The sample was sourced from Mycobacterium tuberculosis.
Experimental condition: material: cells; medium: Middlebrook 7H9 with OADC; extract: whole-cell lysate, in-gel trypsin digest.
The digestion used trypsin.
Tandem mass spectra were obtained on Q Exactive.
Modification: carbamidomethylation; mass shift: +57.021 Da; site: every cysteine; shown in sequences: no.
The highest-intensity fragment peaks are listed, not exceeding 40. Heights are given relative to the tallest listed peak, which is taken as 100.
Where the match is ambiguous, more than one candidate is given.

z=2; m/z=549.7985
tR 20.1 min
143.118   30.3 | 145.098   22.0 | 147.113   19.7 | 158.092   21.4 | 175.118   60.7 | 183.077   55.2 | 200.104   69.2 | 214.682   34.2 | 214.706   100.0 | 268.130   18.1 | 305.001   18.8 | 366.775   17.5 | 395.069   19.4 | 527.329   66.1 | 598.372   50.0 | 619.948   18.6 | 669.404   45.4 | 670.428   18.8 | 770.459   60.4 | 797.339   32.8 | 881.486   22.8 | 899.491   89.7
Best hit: AQETAAPIAAR - confident
Elemental formula: C46H79N15O16 | Share of listed intensity explained: 61% | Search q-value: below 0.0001 | Taxon: Mycobacterium tuberculosis | Precursor neutral mass: 1097.582 Da | Order taken from the database: A1-Q2, P7-A10
Identified fragments: 158.092 [y1-NH3] | 175.118 [y1] | 183.077 [b2-NH3] | 200.104 [b2] | 527.329 [y5] | 598.372 [y6] | 669.404 [y7] | 770.459 [y8] | 881.486 [y9-H2O] | 899.491 [y9]